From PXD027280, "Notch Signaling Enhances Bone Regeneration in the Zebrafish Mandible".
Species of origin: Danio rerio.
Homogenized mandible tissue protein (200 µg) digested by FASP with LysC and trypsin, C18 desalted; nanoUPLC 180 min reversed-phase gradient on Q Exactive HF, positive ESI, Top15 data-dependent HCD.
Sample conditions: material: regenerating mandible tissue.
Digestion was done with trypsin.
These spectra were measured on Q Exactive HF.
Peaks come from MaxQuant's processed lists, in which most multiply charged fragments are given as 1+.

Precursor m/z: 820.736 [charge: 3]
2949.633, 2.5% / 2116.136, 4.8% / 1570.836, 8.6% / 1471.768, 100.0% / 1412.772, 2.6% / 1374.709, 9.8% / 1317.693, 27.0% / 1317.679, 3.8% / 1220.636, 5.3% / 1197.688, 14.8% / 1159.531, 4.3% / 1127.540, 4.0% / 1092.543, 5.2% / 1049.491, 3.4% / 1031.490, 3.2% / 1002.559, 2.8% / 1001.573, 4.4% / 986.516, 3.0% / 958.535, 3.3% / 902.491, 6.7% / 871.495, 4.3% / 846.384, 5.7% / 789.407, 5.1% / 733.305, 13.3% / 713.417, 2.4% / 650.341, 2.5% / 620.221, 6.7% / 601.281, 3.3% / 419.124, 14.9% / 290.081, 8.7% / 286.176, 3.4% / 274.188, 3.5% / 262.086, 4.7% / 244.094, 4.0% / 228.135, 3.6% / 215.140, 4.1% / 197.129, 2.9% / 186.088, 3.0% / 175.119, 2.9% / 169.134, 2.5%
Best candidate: C[Carbamidomethyl]EEWTIAVPGPPHDLQVQEVR, confident
Theoretical neutral mass: 2459.1903 Da; Bond coverage: 10 of 20; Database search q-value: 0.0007; From protein: Myomesin-1 (myom1b, A0A8M6Z7G3); Position in protein: 828-848; Taxon: Danio rerio; Observed mass: 2459.186 Da
Marked peaks: 1471.768 (y13); 1317.693 (y11); 419.124 (b3); 1374.709 (y12); 290.081 (b2); 1570.836 (y14); 1220.636 (y10); 262.086 (a2); 871.495 (y7); 215.140 (internal-TI); 228.135 (internal-QV); 274.188 (y2); 286.176 (internal-TIA); 175.119 (y1); 197.129 (internal-VP); 169.134 (internal-VP-CO); 650.341 (y11-H2O(2+))